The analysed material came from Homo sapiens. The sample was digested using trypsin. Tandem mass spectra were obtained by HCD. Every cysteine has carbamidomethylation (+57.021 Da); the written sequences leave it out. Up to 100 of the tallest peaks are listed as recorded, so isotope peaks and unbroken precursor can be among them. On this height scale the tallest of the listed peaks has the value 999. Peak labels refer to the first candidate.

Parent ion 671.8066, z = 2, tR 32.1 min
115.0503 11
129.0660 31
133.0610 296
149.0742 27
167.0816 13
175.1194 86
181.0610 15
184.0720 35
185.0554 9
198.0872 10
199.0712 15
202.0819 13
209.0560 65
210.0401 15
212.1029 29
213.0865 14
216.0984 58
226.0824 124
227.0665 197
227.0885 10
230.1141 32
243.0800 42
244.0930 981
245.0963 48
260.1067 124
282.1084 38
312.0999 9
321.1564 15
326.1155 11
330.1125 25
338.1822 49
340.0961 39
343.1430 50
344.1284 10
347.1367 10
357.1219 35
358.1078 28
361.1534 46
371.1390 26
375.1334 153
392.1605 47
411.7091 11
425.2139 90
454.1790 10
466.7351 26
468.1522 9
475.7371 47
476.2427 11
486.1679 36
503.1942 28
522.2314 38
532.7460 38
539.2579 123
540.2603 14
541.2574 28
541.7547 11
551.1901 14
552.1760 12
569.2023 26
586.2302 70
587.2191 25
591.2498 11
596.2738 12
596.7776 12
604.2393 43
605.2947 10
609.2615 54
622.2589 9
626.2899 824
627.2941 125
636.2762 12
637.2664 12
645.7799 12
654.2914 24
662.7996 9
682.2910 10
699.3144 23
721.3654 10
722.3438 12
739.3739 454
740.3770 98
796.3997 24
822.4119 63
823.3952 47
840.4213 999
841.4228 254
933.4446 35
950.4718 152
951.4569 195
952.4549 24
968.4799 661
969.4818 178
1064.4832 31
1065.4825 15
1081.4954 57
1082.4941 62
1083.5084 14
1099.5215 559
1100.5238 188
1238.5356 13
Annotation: 175.1194 (y1 +R), 338.1822 (y2 +Y), 425.2139 (y3 +S), 539.2579 (y4 +N), 626.2899 (y5 +S), 739.3739 (y6 +I), 840.4213 (y7 +T), 968.4799 (y8 +Q), 1099.5215 (y9 +M), 244.0930 (b2 +DQ), 375.1334 (b3 +M), 503.1942 (b4 +Q), 604.2393 (b5 +T), 321.1564 (y2-17), 522.2314 (y4-17), 609.2615 (y5-17), 721.3654 (y6-18), 722.3438 (y6-17), 822.4119 (y7-18), 823.3952 (y7-17), 411.7091 (y7-18(2+)), 950.4718 (y8-18), 951.4569 (y8-17), 475.7371 (y8-18(2+)), 1082.4941 (y9-17), 541.2574 (y9-18(2+)), 226.0824 (b2-18), 227.0665 (b2-17), 357.1219 (b3-18), 358.1078 (b3-17), 486.1679 (b4-17), 586.2302 (b5-18), 587.2191 (b5-17), 699.3144 (b6-18), 216.0984 (a2), 347.1367 (a3), 662.7996 (prec-18(2+)), 184.0720 (internal SN-18), 202.0819 (internal SN), 212.1029 (internal QT-18), 230.1141 (internal QT), 260.1067 (internal QM), 343.1430 (internal MQT-18), 361.1534 (internal MQT), 227.0885 (b2-18 isotope), 245.0963 (b2 isotope), 476.2427 (y8-18(2+) isotope), 540.2603 (y4 isotope), 541.7547 (y9-18(2+) isotope), 627.2941 (y5 isotope), 740.3770 (y6 isotope), 841.4228 (y7 isotope), 952.4549 (y8-17 isotope), 969.4818 (y8 isotope), 1100.5238 (y9 isotope)
Likeliest peptide: DQMQTISNSYR
Certainty: 0.99
Elemental formula: C54H87N17O21S
Monoisotopic mass: 1341.5983 Da
Mass error: +0.2 ppm
Matched intensity: 86%
Bond coverage: 9 of 10
Source protein: Cas scaffolding protein family member 4 (CASS4, Q9NQ75)
Location: 518-528